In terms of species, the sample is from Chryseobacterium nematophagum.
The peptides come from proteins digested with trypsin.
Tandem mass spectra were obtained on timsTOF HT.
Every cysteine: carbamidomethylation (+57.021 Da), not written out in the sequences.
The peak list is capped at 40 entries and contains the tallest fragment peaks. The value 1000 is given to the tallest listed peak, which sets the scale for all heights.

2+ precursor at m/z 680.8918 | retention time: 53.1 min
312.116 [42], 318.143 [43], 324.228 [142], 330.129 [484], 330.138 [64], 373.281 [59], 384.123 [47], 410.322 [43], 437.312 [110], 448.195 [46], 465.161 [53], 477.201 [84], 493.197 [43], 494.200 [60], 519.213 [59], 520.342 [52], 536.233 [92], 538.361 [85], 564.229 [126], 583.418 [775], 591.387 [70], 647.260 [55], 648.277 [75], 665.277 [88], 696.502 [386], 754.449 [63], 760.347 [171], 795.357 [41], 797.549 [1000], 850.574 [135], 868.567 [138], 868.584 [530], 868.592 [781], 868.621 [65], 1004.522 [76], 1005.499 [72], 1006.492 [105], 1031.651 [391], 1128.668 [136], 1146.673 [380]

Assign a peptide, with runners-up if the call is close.
N[+0.9840]VDYATLPIIIK, 98%

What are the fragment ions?
312.12: b3-H2O
324.23: int. LPI
330.13: b3
373.28: y3
437.31: int. LPII
493.20: b4
536.23: a5
564.23: b5
583.42: y5
647.26: b6-H2O
665.28: b6
696.50: y6
760.35: b7-H2O
797.55: y7
850.57: y8-H2O
868.58: y8
1031.65: y9
1128.67: y10-H2O
1146.67: y10